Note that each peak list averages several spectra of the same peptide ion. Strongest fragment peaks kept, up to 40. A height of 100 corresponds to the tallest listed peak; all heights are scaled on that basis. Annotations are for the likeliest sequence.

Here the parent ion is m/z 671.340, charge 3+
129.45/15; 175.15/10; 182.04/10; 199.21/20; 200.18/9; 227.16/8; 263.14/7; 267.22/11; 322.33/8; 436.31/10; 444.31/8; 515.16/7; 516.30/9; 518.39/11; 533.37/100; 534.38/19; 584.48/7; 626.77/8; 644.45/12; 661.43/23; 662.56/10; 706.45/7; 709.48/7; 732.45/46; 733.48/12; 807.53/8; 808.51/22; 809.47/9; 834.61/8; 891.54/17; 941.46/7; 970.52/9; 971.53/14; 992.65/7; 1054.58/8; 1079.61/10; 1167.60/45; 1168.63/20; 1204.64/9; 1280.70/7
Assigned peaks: 175.15 -> y1 +R, 436.31 -> y4 +SSS, 533.37 -> y5 +P, 267.22 -> y5^2, 661.43 -> y6 +Q, 732.45 -> y7 +A, 1204.64 -> y13, 227.16 -> b2 +IL, 709.48 -> b6, 808.51 -> b7 +V, 1167.60 -> b12, 584.48 -> b12^2, 1280.70 -> b13 +I, 516.30 -> y5-NH3, 518.39 -> b10-H2O^2, 199.21 -> a2, 534.38 -> y5 M+1, 662.56 -> y6 M+1, 733.48 -> y7 M+1, 809.47 -> b7 M+1, 1168.63 -> b12 M+1
Top candidate: ILEDTHVSASGGIAQPSSSR (strong)
Intensity explained: 70%; Backbone bonds with an ion: 9 of 19

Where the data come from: Organism: Zea mays. Ions fragmented via HCD. The fragment scans are low resolution (about ±0.5 m/z).